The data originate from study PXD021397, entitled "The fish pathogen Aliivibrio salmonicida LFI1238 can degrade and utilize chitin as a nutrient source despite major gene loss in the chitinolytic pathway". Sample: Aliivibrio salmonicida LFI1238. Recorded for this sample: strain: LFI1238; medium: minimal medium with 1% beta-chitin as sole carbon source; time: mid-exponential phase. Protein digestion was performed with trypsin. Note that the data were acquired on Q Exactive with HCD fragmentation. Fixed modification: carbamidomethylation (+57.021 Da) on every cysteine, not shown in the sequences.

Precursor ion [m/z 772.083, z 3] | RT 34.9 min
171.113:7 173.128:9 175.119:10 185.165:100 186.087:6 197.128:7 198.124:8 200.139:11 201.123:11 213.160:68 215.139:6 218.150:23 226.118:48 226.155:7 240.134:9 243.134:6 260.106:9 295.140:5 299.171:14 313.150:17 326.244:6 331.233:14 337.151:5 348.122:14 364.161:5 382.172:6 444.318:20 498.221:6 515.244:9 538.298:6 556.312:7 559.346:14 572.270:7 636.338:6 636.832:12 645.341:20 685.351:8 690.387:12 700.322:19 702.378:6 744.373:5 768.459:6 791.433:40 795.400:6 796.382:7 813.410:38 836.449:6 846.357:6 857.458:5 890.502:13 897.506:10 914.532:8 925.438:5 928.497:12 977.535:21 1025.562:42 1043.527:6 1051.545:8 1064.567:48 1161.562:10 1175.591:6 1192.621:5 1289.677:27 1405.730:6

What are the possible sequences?
1. LVIGQKEEQPQSSVTMDLLAK	near certain, 99%

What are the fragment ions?
218.15 [y2] | 331.23 [y3] | 444.32 [y4] | 559.35 [y5] | 690.39 [y6] | 791.43 [y7] | 890.50 [y8] | 977.54 [y9] | 1064.57 [y10] | 1192.62 [y11] | 1289.68 [y12] | 645.34 [y12(2+)] | 1051.55 [y19(2+)] | 213.16 [b2] | 326.24 [b3] | 768.46 [b7] | 897.51 [b8] | 1025.56 [b9] | 200.14 [y2-H2O] | 201.12 [y2-NH3] | 1175.59 [y11-NH3] | 636.34 [y12-H2O(2+)] | 636.83 [y12-NH3(2+)] | 185.17 [a2] | 171.11 [int(IG)] | 186.09 [int(GQ)] | 198.12 [int(QP-CO)] | 226.12 [int(QP)] | 295.14 [int(PQS-H2O)] | 299.17 [int(IGQ)] | 313.15 [int(PQS)] | 348.12 [int(TMD)] | 515.24 [int(QKEE)]